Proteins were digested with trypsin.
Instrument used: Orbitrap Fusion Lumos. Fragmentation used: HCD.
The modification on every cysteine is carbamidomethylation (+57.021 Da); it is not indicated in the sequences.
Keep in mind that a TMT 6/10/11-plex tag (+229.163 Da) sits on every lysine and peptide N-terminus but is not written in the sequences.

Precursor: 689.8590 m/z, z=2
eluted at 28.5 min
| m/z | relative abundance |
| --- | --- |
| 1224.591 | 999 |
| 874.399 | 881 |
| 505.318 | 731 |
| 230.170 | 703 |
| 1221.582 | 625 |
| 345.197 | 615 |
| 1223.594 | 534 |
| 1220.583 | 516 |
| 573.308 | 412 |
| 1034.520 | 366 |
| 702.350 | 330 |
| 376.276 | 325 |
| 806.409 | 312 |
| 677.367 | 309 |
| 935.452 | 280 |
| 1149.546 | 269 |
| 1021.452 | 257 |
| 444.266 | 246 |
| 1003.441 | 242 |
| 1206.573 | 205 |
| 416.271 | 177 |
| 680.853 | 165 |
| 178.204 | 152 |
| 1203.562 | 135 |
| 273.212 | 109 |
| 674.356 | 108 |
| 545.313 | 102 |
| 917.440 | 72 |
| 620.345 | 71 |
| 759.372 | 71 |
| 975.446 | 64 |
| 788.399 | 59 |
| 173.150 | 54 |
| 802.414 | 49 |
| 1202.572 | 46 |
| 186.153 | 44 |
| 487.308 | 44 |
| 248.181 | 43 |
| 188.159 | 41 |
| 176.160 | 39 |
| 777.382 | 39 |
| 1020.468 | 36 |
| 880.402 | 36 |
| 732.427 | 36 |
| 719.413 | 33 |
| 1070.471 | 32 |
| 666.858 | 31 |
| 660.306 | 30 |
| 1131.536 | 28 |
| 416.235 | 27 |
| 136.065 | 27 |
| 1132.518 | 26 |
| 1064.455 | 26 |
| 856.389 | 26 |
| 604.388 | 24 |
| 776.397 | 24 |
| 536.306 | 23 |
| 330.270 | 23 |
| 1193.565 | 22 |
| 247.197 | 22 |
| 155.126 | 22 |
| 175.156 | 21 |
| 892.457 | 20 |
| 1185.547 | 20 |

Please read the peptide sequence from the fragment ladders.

The neutral mass of the precursor (m/z 689.8590, 2+) is 1377.703 Da.

The y series goes from the C-terminus, and its starting value is water plus a proton (19.018):
y1 376.276: +357.258 = K(+229.16)
y2 505.318: +129.042 = E
y3 620.345: +115.027 = D
y4 677.367: +57.022 = G
y5 806.409: +129.042 = E
y6 935.452: +129.043 = E
y7 1034.520: +99.068 = V
How far from the last y ion to MH+? 344.19 = D with the terminal +229.16

b ladder from the N-terminus, baseline proton = 1.007:
b1 345.197: +344.190 = D with the terminal +229.16
b2 444.266: +99.069 = V
b3 573.308: +129.042 = E
b4 702.350: +129.042 = E
b5 759.372: +57.022 = G
b6 874.399: +115.027 = D
b7 1003.441: +129.042 = E
From the last b ion up to MH+ less water: 357.26 = K(+229.16)

We match the spectrum to DVEEGDEK, calculated mass 1377.703 Da.

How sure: confident, 99%
Identified fragments:
| m/z | ion |
|---|---|
| 874.399 | b6 |
| 505.318 | y2 |
| 230.170 | tag ion |
| 345.197 | b1 |
| 573.308 | b3 |
| 1034.520 | y7 |
| 702.350 | b4 |
| 376.276 | y1 |
| 806.409 | y5 |
| 677.367 | y4 |
| 935.452 | y6 |
| 444.266 | b2 |
| 1003.441 | b7 |
| 416.271 | a2 |
| 680.853 | prec-H2O++ |
| 674.356 | a4 |
| 545.313 | a3 |
| 917.440 | y6-H2O |
| 620.345 | y3 |
| 759.372 | b5 |
| 975.446 | a7 |
| 788.399 | y5-H2O |
| 487.308 | y2-H2O |
| 856.389 | b6-H2O |